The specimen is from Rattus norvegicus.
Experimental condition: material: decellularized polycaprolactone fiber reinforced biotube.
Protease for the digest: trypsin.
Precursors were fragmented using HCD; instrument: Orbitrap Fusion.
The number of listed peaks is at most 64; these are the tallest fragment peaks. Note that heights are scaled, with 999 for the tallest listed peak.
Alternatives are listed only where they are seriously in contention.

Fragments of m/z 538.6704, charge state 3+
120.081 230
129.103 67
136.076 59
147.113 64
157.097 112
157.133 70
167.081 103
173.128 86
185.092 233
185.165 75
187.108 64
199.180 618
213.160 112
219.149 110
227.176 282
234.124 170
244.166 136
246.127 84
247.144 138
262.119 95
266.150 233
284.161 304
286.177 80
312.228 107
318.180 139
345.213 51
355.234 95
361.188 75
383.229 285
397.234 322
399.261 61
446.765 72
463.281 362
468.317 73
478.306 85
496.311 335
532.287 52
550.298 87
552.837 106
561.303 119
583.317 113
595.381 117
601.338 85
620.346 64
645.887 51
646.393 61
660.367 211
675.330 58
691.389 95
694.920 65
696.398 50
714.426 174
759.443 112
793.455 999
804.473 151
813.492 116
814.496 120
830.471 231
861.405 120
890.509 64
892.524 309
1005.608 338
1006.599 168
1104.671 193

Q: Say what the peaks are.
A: 147.113: y1 +K, 244.166: y2 +P, 345.213: y3 +T, 583.317: y5 +HT, 696.398: y6 +L, 793.455: y7 +P, 397.234: y7++, 892.524: y8 +V, 446.765: y8++, 1005.608: y9 +L, 1104.671: y10 +V, 552.837: y10++, 645.887: y12++ +SV, 463.281: y13+++ +P, 227.176: b2 +IL, 129.103: y1-H2O, 199.180: a2, 266.150: internal PSV-H2O, 284.161: internal PSV, 286.177: internal SVV, 312.228: internal VVL, 383.229: internal PSVV, 399.261: internal SVVL, 496.311: internal PSVVL, 550.298: internal PLHTT, 595.381: internal PSVVLV, 646.393: y12++ 13C

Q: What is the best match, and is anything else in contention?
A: ILPSVVLVPLHTTPK
ID confidence: very strong, 99%
Alternatives: none